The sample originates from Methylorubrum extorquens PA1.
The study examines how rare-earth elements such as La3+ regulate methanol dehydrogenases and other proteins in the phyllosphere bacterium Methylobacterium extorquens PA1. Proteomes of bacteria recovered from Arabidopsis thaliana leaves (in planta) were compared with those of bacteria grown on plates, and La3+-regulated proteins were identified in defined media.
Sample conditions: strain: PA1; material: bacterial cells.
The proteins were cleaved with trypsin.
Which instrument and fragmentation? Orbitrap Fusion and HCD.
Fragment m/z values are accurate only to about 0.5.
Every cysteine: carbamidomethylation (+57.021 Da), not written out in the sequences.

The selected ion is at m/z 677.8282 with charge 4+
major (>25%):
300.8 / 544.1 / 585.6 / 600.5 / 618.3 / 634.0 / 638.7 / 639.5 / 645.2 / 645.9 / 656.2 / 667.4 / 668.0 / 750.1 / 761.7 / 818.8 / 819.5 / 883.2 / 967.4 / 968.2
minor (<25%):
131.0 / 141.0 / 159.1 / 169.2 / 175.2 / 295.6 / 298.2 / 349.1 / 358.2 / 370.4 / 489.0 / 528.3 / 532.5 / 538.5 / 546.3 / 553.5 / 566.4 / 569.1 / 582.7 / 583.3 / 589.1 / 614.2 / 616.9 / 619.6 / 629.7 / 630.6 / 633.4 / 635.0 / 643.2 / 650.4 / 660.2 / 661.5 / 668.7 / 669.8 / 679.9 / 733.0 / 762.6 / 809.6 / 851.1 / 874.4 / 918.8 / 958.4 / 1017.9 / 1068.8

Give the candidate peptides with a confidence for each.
{"GTPASCTTPAENGMVVHTQTDKLHR": "99%"}

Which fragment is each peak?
{"175.2": "y(1) +R", "553.5": "y(4) +KLH", "667.4": "y(11)^2", "733.0": "y(12)^2 +M", "761.7": "y(13)^2 +G", "883.2": "y(15)^2 +EN", "589.1": "y(15)^3", "918.8": "y(16)^2 +A", "967.4": "y(17)^2 +P", "645.2": "y(17)^3", "1017.9": "y(18)^2 +T", "851.1": "y(23)^3", "159.1": "b(2) +GT", "650.4": "y(5)-18", "141.0": "b(2)-18", "131.0": "a(2)", "546.3": "y(14)^3 or a(6)", "818.8": "y(14)^2 or y(22)^3"}

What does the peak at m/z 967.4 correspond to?
m/z 967.4: y(17)^2, the last 17 residues (PAENGMVVHTQTDKLHR), charge 2+.

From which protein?
Formate dehydrogenase subunit alpha (BK022_05315, A0A1S1P3A3), residues 75 to 99.